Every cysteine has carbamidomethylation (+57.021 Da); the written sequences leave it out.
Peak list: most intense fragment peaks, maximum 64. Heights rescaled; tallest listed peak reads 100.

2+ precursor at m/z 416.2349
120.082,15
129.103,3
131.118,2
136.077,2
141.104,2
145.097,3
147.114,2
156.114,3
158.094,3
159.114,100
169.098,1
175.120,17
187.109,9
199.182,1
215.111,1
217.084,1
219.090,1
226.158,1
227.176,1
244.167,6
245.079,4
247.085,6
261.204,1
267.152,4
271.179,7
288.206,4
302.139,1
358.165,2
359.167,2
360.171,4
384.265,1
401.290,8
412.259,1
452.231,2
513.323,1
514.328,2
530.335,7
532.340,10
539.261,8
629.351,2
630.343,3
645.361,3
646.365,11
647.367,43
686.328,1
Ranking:
1) SVDEIIR | almost certain, 98%
Mods: none
Error: +6.6 ppm
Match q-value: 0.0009
Protein match: Peroxiredoxin-1 (Prdx1, P35700)
Taxon: Mus musculus
Measured neutral mass: 830.455 Da
Ions assigned:
175.120: y1+
288.206: y2+
401.290: y3+
530.335: y4+
645.361: y5+
187.109: b2+
302.139: b3+
158.094: y1-NH3+
271.179: y2-NH3+
384.265: y3-NH3+
169.098: b2-H2O+
159.114: a2+
199.182: int. II-CO
217.084: int. DE-CO
227.176: int. II
245.079: int. DE
358.165: int. DEI

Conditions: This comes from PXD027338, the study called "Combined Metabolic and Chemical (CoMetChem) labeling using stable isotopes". The specimen is from Mus musculus. Peptides were generated by digestion with trypsin. Ion dissociation was performed by HCD.